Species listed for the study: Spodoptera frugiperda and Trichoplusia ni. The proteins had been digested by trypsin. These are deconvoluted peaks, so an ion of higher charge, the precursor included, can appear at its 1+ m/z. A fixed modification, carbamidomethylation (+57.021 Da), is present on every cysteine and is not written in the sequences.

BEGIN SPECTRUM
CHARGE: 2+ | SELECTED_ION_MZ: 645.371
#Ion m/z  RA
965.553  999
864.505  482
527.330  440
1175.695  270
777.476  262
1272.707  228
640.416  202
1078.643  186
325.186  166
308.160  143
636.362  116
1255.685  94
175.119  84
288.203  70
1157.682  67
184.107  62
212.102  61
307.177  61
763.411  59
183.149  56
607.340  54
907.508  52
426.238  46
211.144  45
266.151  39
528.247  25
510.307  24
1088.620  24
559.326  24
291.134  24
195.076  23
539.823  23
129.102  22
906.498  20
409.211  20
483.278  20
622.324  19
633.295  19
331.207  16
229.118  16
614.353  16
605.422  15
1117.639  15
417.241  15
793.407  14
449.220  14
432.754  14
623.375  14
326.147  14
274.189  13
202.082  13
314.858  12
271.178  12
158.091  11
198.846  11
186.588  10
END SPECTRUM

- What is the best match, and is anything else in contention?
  {"NPITSHLPVGVR": "confident, 99%"}

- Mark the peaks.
  y9 (965.553) | y8 (864.505) | y5 (527.330) | y11 (1175.695) | y7 (777.476) | y6 (640.416) | y10 (1078.643) | b3 (325.186) | b3-NH3 (308.160) | p-H2O^2 (636.362) | y1 (175.119) | y11-H2O (1157.682) | a2 (184.107) | b2 (212.102) | b3-H2O (307.177) | b7 (763.411) | int. PI-CO (183.149) | b4 (426.238) | int. PI (211.144) | y5-NH3 (510.307) | b2-NH3 (195.076) | y10^2 (539.823) | b4-NH3 (409.211) | y9^2 (483.278) | b6-NH3 (633.295) | y3 (331.207) | y8^2 (432.754) | y6-NH3 (623.375) | int. TSH (326.147) | y2 (274.189) | y1-NH3 (158.091)